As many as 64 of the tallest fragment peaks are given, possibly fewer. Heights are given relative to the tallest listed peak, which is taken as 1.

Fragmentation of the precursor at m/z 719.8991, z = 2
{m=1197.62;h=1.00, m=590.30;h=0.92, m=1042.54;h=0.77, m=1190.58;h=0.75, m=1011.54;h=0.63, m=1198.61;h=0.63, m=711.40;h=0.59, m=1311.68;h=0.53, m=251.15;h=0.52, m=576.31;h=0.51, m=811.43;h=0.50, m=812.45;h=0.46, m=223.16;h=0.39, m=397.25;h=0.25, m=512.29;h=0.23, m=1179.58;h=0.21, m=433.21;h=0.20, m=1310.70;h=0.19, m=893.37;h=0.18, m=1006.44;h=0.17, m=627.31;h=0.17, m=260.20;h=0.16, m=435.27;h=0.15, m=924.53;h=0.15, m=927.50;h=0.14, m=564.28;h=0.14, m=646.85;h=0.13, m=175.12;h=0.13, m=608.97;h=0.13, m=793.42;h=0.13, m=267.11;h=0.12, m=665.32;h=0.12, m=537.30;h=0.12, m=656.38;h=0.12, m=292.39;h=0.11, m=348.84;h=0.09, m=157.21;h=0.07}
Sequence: KLGESIAIDDHIK - 0.99
Modifications: none
Chemical formula: C63H107N17O21
Theoretical neutral mass: 1437.7827 Da
Precursor error: +0.6 ppm
Bonds covered: 10 of 12
Species: Bdellovibrio bacteriovorus
Fragment matches:
* 223.16 = HI-CO internal
* 251.15 = HI internal
* 260.20 = y2+
* 397.25 = y3+
* 512.29 = y4+
* 590.30 = b11++
* 627.31 = y5+
* 646.85 = b12++
* 711.40 = precursor-NH3++
* 793.42 = y7-H2O+
* 811.43 = y7+
* 924.53 = y8+
* 927.50 = b9+
* 1011.54 = y9+
* 1042.54 = b10+
* 1179.58 = b11+
* 1197.62 = y11+
* 1310.70 = y12+

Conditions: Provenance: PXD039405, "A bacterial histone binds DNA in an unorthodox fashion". Conditions of this sample: organism: Bdellovibrio bacteriovorus; material: cells; extract: whole cell extract; method: Q Exactive, HCD, 120 min gradient. The digestion used trypsin. Precursors were fragmented using HCD.